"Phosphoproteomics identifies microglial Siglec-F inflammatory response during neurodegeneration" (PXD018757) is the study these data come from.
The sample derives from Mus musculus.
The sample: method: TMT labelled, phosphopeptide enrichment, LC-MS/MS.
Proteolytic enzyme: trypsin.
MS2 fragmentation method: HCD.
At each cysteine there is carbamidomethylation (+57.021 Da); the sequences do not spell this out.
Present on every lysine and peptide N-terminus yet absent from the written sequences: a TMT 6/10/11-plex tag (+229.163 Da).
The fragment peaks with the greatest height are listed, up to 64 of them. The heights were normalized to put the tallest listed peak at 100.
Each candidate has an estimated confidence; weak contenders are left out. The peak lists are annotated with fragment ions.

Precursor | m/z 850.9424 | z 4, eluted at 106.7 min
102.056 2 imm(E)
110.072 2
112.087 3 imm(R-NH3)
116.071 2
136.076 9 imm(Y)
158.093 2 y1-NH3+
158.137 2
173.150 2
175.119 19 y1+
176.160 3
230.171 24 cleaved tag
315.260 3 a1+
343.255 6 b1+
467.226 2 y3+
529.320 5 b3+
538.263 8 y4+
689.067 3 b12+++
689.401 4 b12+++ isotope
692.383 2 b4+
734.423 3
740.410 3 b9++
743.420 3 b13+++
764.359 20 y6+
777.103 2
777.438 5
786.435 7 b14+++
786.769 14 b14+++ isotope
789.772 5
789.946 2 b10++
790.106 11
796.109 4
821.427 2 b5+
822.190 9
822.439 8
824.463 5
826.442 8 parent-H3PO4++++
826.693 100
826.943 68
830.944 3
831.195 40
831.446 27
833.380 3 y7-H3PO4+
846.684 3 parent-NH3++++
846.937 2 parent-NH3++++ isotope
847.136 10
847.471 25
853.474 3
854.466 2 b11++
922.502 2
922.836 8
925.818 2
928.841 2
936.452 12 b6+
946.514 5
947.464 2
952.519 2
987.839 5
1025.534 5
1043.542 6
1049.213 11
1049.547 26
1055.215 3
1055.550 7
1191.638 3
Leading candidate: LGEYEDVSKVEKYEIS[Phospho]PEAYER (highly likely, 85%); else LGEYEDVSKVEKY[Phospho]EISPEAYER (less likely, 15%)
Positional isomers that this scan does not fully resolve.
PTMs: phosphorylation on S16; Formula: C141[13C]12H238N30[15N]3O51P; Share of listed intensity explained: 29%; Backbone bonds with an ion: 15 of 21; Protein match: Tubulin-folding cofactor B (Tbcb, Q9D1E6)